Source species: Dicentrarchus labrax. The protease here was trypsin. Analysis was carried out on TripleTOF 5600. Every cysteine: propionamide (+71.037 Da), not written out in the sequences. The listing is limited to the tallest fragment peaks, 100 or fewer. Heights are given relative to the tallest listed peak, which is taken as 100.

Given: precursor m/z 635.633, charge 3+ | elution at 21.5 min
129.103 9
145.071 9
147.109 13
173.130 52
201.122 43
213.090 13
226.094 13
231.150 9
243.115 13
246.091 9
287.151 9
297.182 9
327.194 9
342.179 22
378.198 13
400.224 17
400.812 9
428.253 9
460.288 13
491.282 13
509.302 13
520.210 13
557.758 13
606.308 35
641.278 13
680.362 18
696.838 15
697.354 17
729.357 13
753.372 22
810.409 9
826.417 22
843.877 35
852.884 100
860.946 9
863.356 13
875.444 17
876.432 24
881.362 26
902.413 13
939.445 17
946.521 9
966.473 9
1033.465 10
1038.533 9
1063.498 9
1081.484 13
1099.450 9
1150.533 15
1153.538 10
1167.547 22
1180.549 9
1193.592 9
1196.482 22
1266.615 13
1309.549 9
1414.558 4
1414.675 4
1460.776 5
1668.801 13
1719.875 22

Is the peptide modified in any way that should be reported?
No, none to report.

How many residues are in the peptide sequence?
Number of residues: 18.

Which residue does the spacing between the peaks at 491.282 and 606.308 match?
The two peaks differ by 115.026; this matches aspartate (D), residue mass 115.027.

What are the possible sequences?
TVEGDHVDLDAFDISGSK
Probability correct: 0.99
Alternatives: -

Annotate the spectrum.
852.884: y16++; 173.130: a2; 201.122: b2; 606.308: y6; 843.877: y16-H2O++; 753.372: y7; 1167.547: y11; 939.445: y9; 1150.533: y11-NH3; 378.198: y4; 491.282: y5; 902.413: y17++; 1081.484: b10; 1266.615: y12; 129.103: y1-H2O